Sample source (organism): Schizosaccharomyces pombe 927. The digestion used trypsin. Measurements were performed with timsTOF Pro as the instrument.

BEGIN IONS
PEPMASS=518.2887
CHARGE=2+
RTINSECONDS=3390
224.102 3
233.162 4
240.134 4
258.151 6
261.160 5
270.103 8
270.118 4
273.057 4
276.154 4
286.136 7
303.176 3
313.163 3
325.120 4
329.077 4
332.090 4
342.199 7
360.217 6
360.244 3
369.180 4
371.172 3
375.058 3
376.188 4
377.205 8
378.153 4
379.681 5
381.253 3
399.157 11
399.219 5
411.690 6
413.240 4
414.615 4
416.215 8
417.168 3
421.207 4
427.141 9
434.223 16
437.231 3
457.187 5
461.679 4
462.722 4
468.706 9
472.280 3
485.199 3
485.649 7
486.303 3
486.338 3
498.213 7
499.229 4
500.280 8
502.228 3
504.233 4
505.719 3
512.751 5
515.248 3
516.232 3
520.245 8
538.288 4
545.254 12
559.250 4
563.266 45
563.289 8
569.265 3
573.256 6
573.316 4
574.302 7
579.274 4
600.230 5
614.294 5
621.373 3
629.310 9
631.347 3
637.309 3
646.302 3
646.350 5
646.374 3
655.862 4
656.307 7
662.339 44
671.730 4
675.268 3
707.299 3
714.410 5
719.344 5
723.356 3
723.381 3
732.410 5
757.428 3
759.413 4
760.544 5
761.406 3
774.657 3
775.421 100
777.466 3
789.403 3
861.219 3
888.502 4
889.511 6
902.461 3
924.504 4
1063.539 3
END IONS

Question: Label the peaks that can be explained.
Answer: 233.162 (a2+), 261.160 (b2+), 276.154 (y2+), 377.205 (y3+), 416.215 (y4-H2O+), 434.223 (y4+), 545.254 (y5-H2O+), 563.266 (y5+), 662.339 (y6+), 775.421 (y7+), 888.502 (y8+)

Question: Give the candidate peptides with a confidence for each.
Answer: FIIVEGTEK (99%)

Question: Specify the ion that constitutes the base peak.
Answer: The annotation at m/z 775.421 is y7+, which stands for the last 7 residues (IVEGTEK), charge 1+.

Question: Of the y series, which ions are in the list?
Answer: y2, y3, y4, y5, y6, y7 and y8.